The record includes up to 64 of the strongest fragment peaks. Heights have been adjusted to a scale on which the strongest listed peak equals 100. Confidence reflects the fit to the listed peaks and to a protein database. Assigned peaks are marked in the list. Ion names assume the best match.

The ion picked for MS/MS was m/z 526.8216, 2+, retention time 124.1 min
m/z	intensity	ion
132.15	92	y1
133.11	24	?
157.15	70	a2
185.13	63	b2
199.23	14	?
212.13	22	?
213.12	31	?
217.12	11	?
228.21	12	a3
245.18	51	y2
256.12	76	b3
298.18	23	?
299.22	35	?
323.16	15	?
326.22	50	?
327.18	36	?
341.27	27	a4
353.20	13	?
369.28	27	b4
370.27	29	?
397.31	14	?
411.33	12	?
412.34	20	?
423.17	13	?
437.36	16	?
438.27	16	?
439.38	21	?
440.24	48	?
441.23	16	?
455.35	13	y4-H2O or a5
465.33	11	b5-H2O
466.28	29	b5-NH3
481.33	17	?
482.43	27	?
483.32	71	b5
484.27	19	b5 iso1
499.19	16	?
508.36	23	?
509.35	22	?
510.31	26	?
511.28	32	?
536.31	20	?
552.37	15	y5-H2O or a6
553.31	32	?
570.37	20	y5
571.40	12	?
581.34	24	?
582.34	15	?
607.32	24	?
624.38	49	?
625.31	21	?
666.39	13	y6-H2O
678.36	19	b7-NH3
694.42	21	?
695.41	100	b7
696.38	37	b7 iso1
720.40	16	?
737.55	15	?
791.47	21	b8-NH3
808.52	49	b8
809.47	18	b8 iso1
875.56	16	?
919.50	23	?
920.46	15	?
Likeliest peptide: ALAINPDILL
Estimated confidence: confident, 99%
Chemical formula: C49H85N11O14
Monoisotopic mass: 1051.6277 Da
Mass error: +0.9 ppm
Bond coverage: 7 of 9
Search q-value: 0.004
Measured neutral mass: 1051.629 Da
Order taken from the database: A1-L2, P6-D7

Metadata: The digest was prepared with trypsin. Mass spectrometer Orbitrap Fusion, fragmentation HCD. Fragment m/z values are accurate only to about 0.5.